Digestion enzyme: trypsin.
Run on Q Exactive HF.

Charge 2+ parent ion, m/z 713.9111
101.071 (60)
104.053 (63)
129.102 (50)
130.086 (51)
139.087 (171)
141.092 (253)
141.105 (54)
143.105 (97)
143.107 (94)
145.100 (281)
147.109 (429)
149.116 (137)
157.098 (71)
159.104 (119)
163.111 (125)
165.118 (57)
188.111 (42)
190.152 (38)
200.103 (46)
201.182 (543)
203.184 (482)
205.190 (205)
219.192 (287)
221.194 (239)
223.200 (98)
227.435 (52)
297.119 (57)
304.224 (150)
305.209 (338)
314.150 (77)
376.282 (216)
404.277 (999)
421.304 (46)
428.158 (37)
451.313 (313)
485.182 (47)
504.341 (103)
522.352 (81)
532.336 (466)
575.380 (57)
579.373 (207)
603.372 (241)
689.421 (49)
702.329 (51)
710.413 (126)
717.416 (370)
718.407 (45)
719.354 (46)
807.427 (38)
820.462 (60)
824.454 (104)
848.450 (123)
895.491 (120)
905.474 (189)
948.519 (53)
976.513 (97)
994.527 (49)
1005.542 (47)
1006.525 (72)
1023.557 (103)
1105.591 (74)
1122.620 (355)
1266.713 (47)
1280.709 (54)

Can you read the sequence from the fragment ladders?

The precursor at m/z 713.9111 with charge 2+ has a neutral mass of 1425.808 Da.

y ions: C-terminus first, starting mass water plus a proton (19.018):
y1 451.313: +432.295 = K(+304.21)
y2 522.352: +71.039 = A
y3 579.373: +57.021 = G
y4 710.413: +131.040 = M
y5 824.454: +114.041 = N
y6 895.491: +71.037 = A
y7 1023.557: +128.066 = Q
Last y ion to MH+: 403.26 = V with the terminal +304.21

b ladder, read from the N-terminal end, beginning with a proton (1.007):
b1 404.277: +403.270 = V with the terminal +304.21
b2 532.336: +128.059 = Q
b3 603.372: +71.036 = A
b4 717.416: +114.044 = N
b5 848.450: +131.034 = M
b6 905.474: +57.024 = G
b7 976.513: +71.039 = A
The gap from the last b ion to the whole peptide (MH+, less water) is 432.29, which corresponds to K(+304.21)

Match: (itraq8)-VQANMGAK(itraq8), calculated mass 1425.822 Da.

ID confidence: 90%
Ions assigned: [(101.071, "imm(Q)"), (104.053, "imm(M)"), (200.103, "internal QA"), (305.209, "tag ion"), (376.282, "a1"), (404.277, "b1"), (451.313, "y1"), (504.341, "a2"), (522.352, "y2"), (532.336, "b2"), (575.380, "a3"), (579.373, "y3"), (603.372, "b3"), (689.421, "a4"), (710.413, "y4"), (717.416, "b4"), (807.427, "y5-17"), (820.462, "a5"), (824.454, "y5"), (848.450, "b5"), (895.491, "y6"), (905.474, "b6"), (948.519, "a7"), (976.513, "b7"), (1006.525, "y7-17"), (1023.557, "y7")]